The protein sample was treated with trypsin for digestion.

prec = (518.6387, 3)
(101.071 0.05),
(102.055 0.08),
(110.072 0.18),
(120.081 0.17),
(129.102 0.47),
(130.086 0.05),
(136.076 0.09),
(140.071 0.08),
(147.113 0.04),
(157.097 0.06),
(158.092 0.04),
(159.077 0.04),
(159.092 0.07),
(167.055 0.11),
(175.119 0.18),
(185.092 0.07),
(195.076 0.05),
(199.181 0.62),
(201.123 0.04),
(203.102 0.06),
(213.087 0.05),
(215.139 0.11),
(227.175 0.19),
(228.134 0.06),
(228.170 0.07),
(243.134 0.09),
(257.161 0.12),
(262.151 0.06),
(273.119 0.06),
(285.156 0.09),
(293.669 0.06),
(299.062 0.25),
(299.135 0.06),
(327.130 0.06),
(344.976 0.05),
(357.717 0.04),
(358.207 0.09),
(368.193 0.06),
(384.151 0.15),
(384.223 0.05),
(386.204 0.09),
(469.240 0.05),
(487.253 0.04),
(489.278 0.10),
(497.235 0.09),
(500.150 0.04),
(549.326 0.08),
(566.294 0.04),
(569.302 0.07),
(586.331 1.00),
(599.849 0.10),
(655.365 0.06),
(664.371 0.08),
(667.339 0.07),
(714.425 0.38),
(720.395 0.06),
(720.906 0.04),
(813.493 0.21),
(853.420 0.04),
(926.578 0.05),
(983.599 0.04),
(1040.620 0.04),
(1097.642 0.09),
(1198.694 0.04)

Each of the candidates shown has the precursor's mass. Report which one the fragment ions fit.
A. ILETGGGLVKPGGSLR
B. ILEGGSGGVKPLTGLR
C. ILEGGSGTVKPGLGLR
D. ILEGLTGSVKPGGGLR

Answer: A
b and y ions matched: 17 for A, 6 for B, 6 for C and 6 for D.

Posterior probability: 99%
Ion assignments:
- y1, 175.119
- y5, 489.278
- y6, 586.331
- y6^2, 293.669
- y7, 714.425
- y7^2, 357.717
- y8, 813.493
- y9, 926.578
- y10, 983.599
- y11, 1040.620
- y12, 1097.642
- y12^2, 549.326
- y13, 1198.694
- y13^2, 599.849
- y14^2, 664.371
- y15^2, 720.906
- b2, 227.175
- y1-17, 158.092
- y3-17, 358.207
- y6-17, 569.302
- y6-17^2, 285.156
- y14-18^2, 655.365
- a2, 199.181
- internal TG, 159.077
- internal SL, 201.123
- internal LE-28, 215.139
- internal GGL, 228.134
- internal VK, 228.170
- internal LE, 243.134
- internal TGGG, 273.119
- internal PGGS, 299.135
- imm E, 102.055